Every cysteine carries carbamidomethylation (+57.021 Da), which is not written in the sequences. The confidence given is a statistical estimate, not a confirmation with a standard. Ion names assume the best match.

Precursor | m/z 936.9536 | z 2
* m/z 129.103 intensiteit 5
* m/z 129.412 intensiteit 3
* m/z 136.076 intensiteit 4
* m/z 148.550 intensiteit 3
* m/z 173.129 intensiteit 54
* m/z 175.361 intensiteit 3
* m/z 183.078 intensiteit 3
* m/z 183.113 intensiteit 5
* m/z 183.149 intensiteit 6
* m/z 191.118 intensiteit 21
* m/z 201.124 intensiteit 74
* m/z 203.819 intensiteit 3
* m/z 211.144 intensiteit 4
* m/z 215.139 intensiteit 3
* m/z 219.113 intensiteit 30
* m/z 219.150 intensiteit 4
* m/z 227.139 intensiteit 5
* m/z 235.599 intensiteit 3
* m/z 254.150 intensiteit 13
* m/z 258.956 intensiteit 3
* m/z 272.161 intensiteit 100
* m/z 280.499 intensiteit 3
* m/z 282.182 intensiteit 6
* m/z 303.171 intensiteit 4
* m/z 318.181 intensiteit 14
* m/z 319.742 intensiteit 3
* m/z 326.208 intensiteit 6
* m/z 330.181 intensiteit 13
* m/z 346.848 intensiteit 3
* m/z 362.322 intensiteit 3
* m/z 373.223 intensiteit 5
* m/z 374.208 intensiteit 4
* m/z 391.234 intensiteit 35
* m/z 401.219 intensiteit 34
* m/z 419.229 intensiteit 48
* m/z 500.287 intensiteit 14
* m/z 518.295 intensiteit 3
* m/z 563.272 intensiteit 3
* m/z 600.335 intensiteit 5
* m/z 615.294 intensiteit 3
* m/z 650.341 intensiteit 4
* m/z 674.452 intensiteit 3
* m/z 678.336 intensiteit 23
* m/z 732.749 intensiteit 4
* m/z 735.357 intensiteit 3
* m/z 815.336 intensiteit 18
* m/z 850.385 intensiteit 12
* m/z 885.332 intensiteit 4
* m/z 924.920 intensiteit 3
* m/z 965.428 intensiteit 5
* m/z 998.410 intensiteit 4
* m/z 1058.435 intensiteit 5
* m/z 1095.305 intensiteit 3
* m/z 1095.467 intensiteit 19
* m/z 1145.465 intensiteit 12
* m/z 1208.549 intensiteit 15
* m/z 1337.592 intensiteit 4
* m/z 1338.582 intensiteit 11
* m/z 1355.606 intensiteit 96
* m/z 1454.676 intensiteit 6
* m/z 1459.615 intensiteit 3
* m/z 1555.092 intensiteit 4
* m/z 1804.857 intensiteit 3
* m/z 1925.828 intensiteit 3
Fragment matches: 815.336 = y7, 1058.435 = y9, 1145.465 = y10, 1355.606 = y12, 1454.676 = y13, 201.124 = b2, 272.161 = b3, 419.229 = b4, 518.295 = b5, 1337.592 = y12-18, 1338.582 = y12-17, 183.113 = b2-18, 254.150 = b3-18, 401.219 = b4-18, 500.287 = b5-18, 173.129 = a2, 391.234 = a4, 183.149 = internal-PI-28, 191.118 = internal-AF-28, 211.144 = internal-PI, 219.113 = internal-AF, 318.181 = internal-VAF, 678.336 = internal-PISGWH
Matches:
  TVAFVPISGWHGDNMLE	0.90
Mods: none | Calculated monoisotopic mass: 1871.8876 Da | Precursor error: +2.7 ppm | Share of listed intensity explained: 76% | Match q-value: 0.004 | Measured neutral mass: 1871.893 Da | Residues whose order the peaks leave open: T1-V2, P6-I7, G9-W10, H11-E17

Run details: The sample was digested using trypsin. The mass spectrometer was Q Exactive.